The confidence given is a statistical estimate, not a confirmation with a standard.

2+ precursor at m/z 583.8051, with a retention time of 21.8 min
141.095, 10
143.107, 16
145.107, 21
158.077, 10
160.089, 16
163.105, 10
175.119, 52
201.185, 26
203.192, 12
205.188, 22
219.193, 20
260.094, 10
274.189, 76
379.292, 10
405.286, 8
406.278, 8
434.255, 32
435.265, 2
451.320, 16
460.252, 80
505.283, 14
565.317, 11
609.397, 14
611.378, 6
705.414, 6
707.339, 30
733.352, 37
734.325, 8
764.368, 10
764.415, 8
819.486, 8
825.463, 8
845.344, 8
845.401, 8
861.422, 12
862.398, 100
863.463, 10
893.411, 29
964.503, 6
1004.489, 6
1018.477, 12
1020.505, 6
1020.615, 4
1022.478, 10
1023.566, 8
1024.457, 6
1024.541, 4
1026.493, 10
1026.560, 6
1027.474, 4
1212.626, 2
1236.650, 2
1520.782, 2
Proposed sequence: (+304.21)-EASDGEVR
Confidence: 90%
Could also be: -
PTMs: an iTRAQ 8-plex tag on the N-terminus | Error: +6.4 ppm | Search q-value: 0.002 | Organism: Homo sapiens
Fragment matches:
y4: 460.252
y2: 274.189
y1: 175.119
y7: 733.352
b1: 434.255
b4: 707.339
b6: 893.411
b2: 505.283
b5: 764.368

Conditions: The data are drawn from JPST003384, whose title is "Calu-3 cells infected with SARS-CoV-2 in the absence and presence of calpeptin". Organism: Homo sapiens. For digestion, trypsin was used. Data were collected on TripleTOF 5600.